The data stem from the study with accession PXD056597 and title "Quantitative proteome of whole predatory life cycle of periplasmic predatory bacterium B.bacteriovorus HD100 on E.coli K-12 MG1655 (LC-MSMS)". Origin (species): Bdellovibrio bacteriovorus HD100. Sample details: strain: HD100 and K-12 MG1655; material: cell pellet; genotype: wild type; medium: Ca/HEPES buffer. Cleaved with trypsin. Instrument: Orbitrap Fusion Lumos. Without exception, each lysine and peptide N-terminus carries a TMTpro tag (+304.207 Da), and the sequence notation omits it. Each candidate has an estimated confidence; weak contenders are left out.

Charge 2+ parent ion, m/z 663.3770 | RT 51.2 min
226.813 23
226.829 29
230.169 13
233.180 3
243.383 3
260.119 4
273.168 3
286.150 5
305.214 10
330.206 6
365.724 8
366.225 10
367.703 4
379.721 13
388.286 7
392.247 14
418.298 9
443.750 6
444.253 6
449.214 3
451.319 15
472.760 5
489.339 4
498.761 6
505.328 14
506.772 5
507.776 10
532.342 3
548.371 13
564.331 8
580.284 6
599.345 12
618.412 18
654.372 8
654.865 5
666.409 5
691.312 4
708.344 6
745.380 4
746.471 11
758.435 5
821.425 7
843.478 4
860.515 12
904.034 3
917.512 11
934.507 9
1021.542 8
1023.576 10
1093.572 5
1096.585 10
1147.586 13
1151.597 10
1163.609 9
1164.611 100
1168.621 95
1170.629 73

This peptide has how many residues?
9 amino acid residues.

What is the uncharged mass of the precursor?
The value is 1324.739 Da, the product of (m/z − 1.00728) and 2.

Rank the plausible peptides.
SILQGGYQR
Certainty: firm

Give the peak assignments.
286.150  y2-NH3
305.214  whole tag
392.247  b1
449.214  y3-NH3
505.328  b2
580.284  y5
618.412  b3
654.372  precursor-H2O 2+
654.865  precursor-NH3 2+
691.312  y6-NH3
708.344  y6
746.471  b4
821.425  y7
843.478  b6-NH3
860.515  b6
934.507  y8
1023.576  b7

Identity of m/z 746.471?
You are looking at b4 at m/z 746.471, which corresponds to the first 4 residues (SILQ), charge 1+.

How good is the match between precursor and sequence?
The mass error is -2.2 ppm, as the calculated m/z is 663.3785.

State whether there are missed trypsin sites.
Count: 0.

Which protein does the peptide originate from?
Transcriptional regulator, LysR family (yfeR, Q6MHM5), residues 128 to 136.